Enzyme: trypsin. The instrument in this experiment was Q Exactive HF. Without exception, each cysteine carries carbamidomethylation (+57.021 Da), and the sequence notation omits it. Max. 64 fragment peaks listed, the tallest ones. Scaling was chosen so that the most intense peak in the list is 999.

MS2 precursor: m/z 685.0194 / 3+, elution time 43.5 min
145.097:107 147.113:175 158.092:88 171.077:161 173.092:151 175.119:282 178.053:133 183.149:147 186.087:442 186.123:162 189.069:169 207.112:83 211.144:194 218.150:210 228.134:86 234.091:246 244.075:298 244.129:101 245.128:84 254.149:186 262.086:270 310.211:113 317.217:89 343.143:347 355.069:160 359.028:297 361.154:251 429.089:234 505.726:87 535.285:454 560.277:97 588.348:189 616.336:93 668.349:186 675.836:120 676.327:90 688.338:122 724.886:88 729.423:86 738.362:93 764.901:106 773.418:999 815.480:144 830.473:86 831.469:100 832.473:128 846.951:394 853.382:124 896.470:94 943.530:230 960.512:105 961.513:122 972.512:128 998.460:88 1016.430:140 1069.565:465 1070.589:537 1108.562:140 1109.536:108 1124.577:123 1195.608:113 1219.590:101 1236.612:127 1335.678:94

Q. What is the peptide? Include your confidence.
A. CTVFPLVQNQKYEEVAK
ID confidence: 99%

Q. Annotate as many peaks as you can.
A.
m/z 147.113: y1
m/z 218.150: y2
m/z 234.091: a2
m/z 244.075: b2-H2O
m/z 262.086: b2
m/z 310.211: PLV internal
m/z 317.217: y3
m/z 343.143: b3-H2O
m/z 361.154: b3
m/z 668.349: y11++
m/z 724.886: y12++
m/z 738.362: y6
m/z 764.901: y13-NH3++
m/z 773.418: y13++
m/z 846.951: y14++
m/z 896.470: y15++
m/z 1108.562: y9
m/z 1219.590: y10-NH3
m/z 1236.612: y10
m/z 1335.678: y11

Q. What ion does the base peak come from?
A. m/z 773.418 = y13++; the last 13 residues (PLVQNQKYEEVAK), charge 2+.

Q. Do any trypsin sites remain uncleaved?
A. Missed cleavages: 1; C-terminal to K11.

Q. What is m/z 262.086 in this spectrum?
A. The ion b2 accounts for m/z 262.086: the first 2 residues (CT), charge 1+.